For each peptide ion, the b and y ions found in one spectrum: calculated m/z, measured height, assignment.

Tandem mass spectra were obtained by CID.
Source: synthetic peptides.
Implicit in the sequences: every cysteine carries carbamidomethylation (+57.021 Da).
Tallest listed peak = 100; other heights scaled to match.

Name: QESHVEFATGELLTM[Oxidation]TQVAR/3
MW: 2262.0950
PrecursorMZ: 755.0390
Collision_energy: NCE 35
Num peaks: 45
237.145 2 y4^2
246.156 16 y2
258.108 3 b2
287.669 3 y5^2
345.140 22 b3
345.224 22 y3
361.187 6 y6^2
429.193 8 b7^2
464.712 5 b8^2
468.253 10 y8^2
473.283 27 y4
482.199 6 b4
574.331 44 y5
581.268 11 b5
589.316 19 y10^2
608.267 37 b11^2
664.810 61 b12^2
668.350 6 y12^2
710.310 35 b6
721.352 100 b13^2
721.366 100 y6
771.875 35 b14^2
777.403 5 y14^2
822.414 75 y7
841.925 1 y15^2
845.393 34 b15^2
857.379 16 b7
891.459 7 y16^2
895.917 33 b16^2
928.416 7 b8
935.498 32 y8
959.988 63 y17^2
1003.504 8 y18^2
1009.480 89 b18^2
1029.464 9 b9
1044.999 73 b19^2
1048.582 8 y9
1068.026 2 y19^2
1086.485 1 b10
1177.625 3 y10
1215.528 9 b11
1234.646 6 y11
1328.612 1 b12
1335.694 1 y12
1441.696 6 b13

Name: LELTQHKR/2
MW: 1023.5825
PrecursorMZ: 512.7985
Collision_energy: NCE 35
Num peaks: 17
175.119 26 y1
243.134 25 b2
303.214 12 y2
335.193 4 y5^2
356.218 45 b3
391.735 28 y6^2
425.743 14 b7^2
440.273 46 y3
456.257 90 y7^2
457.266 14 b4
568.331 27 y4
585.324 4 b5
669.379 100 y5
722.383 4 b6
782.463 49 y6
850.478 16 b7
911.506 11 y7

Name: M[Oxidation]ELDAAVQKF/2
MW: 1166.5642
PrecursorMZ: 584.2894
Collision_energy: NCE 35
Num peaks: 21
166.086 2 y1
277.085 26 b2
294.181 29 y2
332.195 1 y6^2
390.169 39 b3
422.240 41 y3
446.250 3 y8^2
501.750 100 b9^2
505.196 25 b4
510.772 91 y9^2
521.308 36 y4
576.233 83 b5
592.345 18 y5
647.271 23 b6
663.382 27 y6
746.339 50 b7
778.409 53 y7
874.398 63 b8
891.493 51 y8
1002.492 7 b9
1020.536 3 y9

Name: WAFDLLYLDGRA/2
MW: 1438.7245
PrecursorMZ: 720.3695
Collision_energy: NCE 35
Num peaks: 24
246.156 2 y2
258.124 11 b2
303.178 19 y3
404.222 1 y7^2
405.192 7 b3
418.204 71 y4
518.277 3 y9^2
520.219 14 b4
531.289 63 y5
591.811 4 y10^2
627.330 1 y11^2
633.303 25 b5
675.846 44 b11^2
694.352 100 y6
746.387 37 b6
807.436 59 y7
909.451 35 b7
920.520 19 y8
1022.535 46 b8
1035.547 21 y9
1137.562 6 b9
1182.615 34 y10
1194.583 3 b10
1253.652 4 y11

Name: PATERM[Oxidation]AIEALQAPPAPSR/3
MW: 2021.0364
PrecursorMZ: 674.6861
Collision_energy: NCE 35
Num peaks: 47
262.151 1 y2
264.150 1 y5^2
270.145 1 b3
278.148 1 b5^2
312.677 16 y6^2
348.195 4 y7^2
351.666 1 b6^2
359.204 10 y3
387.184 1 b7^2
399.187 2 b4
412.225 3 y8^2
430.241 2 y4
504.285 2 y10^2
508.247 1 b9^2
527.294 10 y5
543.766 15 b10^2
555.289 3 b5
568.807 3 y11^2
600.308 21 b11^2
624.346 83 y6
625.349 31 y12^2
660.867 9 y13^2
664.337 27 b12^2
695.383 17 y7
699.856 100 b13^2
702.324 6 b6
734.385 6 y14^2
748.382 6 b14^2
773.361 2 b7
796.909 1 b15^2
823.442 13 y8
832.427 11 b16^2
876.957 3 y16^2
880.954 3 b17^2
886.445 2 b8
924.470 2 b18^2
927.481 2 y17^2
936.526 5 y9
962.999 1 y18^2
1007.563 1 y10
1015.488 2 b9
1086.525 3 b10
1136.606 1 y11
1199.609 3 b11
1320.727 1 y13
1327.667 1 b12
1398.705 7 b13

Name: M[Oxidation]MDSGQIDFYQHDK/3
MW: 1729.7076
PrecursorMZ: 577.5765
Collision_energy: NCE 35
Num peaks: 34
200.103 1 y3^2
262.140 6 y2
264.132 1 y4^2
279.083 9 b2
345.664 2 y5^2
394.110 6 b3
399.199 5 y3
419.198 24 y6^2
476.712 16 y7^2
481.142 3 b4
527.257 7 y4
533.254 19 y8^2
538.164 2 b5
597.283 6 y9^2
625.794 12 y10^2
666.222 10 b6
669.310 44 y11^2
690.321 13 y5
726.823 100 y12^2
735.295 6 b12^2
779.306 4 b7
792.343 44 y13^2
792.808 44 b13^2
837.389 12 y6
894.333 7 b8
952.416 16 y7
1041.402 2 b9
1065.500 4 y8
1193.559 1 y9
1204.465 1 b10
1250.580 1 y10
1332.524 1 b11
1337.612 1 y11
1452.639 1 y12

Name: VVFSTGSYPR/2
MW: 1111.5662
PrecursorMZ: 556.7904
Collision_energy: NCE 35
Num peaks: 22
175.119 1 y1
199.144 18 b2
272.172 13 y2
290.148 1 y5^2
340.672 1 y6^2
346.213 9 b3
384.188 1 y7^2
433.245 7 b4
435.235 10 y3
457.722 39 y8^2
507.256 3 y9^2
522.267 8 y4
534.292 10 b5
579.289 34 y5
591.314 4 b6
678.346 4 b7
680.336 16 y6
767.368 26 y7
841.409 7 b8
914.437 100 y8
938.462 1 b9
1013.505 1 y9

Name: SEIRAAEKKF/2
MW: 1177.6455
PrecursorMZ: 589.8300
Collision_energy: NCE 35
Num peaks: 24
166.086 1 y1
217.082 1 b2
294.181 15 y2
311.682 1 y5^2
314.674 1 b6^2
330.166 1 b3
379.196 1 b7^2
422.276 10 y3
425.251 1 y7^2
443.243 2 b8^2
481.793 36 y8^2
486.267 2 b4
507.291 100 b9^2
546.314 1 y9^2
551.319 1 y4
557.304 2 b5
622.356 1 y5
628.341 4 b6
693.393 1 y6
757.384 30 b7
849.494 2 y7
885.479 61 b8
962.578 1 y8
1091.621 1 y9

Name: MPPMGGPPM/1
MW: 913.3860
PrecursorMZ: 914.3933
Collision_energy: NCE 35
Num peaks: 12
326.153 10 b3
344.164 82 y3
401.185 5 y4
457.194 16 b4
458.207 5 y5
514.215 21 b5
571.237 54 b6
589.247 5 y6
668.289 43 b7
686.300 100 y7
765.342 17 b8
783.353 90 y8

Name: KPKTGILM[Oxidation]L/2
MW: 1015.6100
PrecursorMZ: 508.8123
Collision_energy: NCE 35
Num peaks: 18
226.155 16 b2
228.152 1 b4^2
279.137 26 y2
354.250 7 b3
369.747 2 b7^2
392.221 16 y3
396.238 1 y7^2
443.265 100 b8^2
444.765 15 y8^2
455.298 3 b4
512.319 1 b5
562.327 2 y5
625.403 26 b6
663.375 8 y6
738.487 48 b7
791.470 17 y7
885.523 3 b8
888.522 49 y8

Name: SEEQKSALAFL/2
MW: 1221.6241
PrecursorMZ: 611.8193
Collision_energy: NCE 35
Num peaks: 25
217.082 3 b2
279.170 37 y2
345.159 1 b6^2
346.124 3 b3
350.207 12 y3
375.231 1 y7^2
437.219 1 b8^2
439.261 1 y8^2
463.292 9 y4
472.738 14 b9^2
474.183 9 b4
503.782 9 y9^2
534.329 3 y5
546.272 100 b10^2
568.303 5 y10^2
602.278 39 b5
621.361 5 y6
689.310 3 b6
749.456 10 y7
760.347 8 b7
873.431 25 b8
877.514 4 y8
944.468 66 b9
1006.557 6 y9
1091.537 6 b10

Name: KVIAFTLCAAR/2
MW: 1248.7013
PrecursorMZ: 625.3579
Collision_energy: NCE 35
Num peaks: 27
228.171 7 b2
246.156 2 y2
280.184 1 b5^2
317.193 5 y3
341.255 12 b3
346.181 1 y6^2
387.250 1 b7^2
412.292 18 b4
419.716 1 y7^2
467.265 1 b8^2
477.224 18 y4
502.784 1 b9^2
511.776 1 y9^2
538.302 1 b10^2
559.360 23 b5
561.310 4 y10^2
590.308 21 y5
660.408 8 b6
691.356 50 y6
773.492 8 b7
838.424 70 y7
909.461 76 y8
933.523 4 b8
1004.560 4 b9
1022.545 100 y9
1075.597 7 b10
1121.614 40 y10

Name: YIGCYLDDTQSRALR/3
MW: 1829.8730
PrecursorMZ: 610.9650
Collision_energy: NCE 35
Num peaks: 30
175.119 1 y1
258.174 1 y4^2
277.155 6 b2
288.203 1 y2
301.690 1 y5^2
334.176 1 b3
359.240 1 y3
365.720 1 y6^2
416.243 2 y7^2
473.757 3 y8^2
494.207 1 b4
515.341 1 y4
531.270 2 y9^2
587.812 3 y10^2
602.373 1 y5
657.270 1 b5
669.344 8 y11^2
730.432 1 y6
749.359 4 y12^2
770.354 1 b6
772.346 1 b13^2
777.870 100 y13^2
828.888 1 b14^2
831.480 1 y7
834.412 3 y14^2
885.381 1 b7
946.506 1 y8
1000.408 1 b8
1101.456 1 b9
1229.514 1 b10

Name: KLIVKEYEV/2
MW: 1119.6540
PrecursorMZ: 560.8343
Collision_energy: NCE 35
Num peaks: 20
242.186 15 b2
247.129 8 y2
334.169 1 y5^2
355.270 28 b3
356.242 6 b6^2
383.703 1 y6^2
410.192 5 y3
437.773 7 b7^2
440.245 1 y7^2
454.339 59 b4
502.295 56 b8^2
539.235 6 y4
582.434 13 b5
667.330 36 y5
711.476 12 b6
766.398 53 y6
874.540 19 b7
879.482 100 y7
992.566 93 y8
1003.582 12 b8